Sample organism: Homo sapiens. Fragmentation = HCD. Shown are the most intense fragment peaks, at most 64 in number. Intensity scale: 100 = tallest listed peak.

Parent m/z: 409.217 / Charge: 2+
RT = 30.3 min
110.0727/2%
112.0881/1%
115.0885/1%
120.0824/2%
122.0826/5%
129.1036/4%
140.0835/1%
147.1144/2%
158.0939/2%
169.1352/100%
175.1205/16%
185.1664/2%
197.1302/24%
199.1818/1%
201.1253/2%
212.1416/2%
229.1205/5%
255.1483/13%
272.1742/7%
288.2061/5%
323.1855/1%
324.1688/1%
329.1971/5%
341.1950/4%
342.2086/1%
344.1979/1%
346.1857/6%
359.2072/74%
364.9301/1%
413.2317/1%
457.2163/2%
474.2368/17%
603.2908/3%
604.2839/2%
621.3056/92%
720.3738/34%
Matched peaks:
175.1205 y(1)+ +R
272.1742 y(2)+ +P
359.2072 y(3)+ +S
474.2368 y(4)+ +D
621.3056 y(5)+ +F
720.3738 y(6)+ +V
197.1302 b(2)+ +PV
344.1979 b(3)+ +F
158.0939 y(1)-NH3+
255.1483 y(2)-NH3+
341.1950 y(3)-H2O+
603.2908 y(5)-H2O+
604.2839 y(5)-NH3+
169.1352 a(2)+
112.0881 immonium R-NH3
120.0824 immonium F
Match: PVFDSPR
Chance of being right: 99%
Modifications: none
Molecular formula: C37H56N10O11
Cleavages seen: 6 of 6
Source protein: SUN domain-containing protein 1 (SUN1, O94901)
Position in protein: 44-50
Organism: Homo sapiens
Order not fixed by the main ion series: none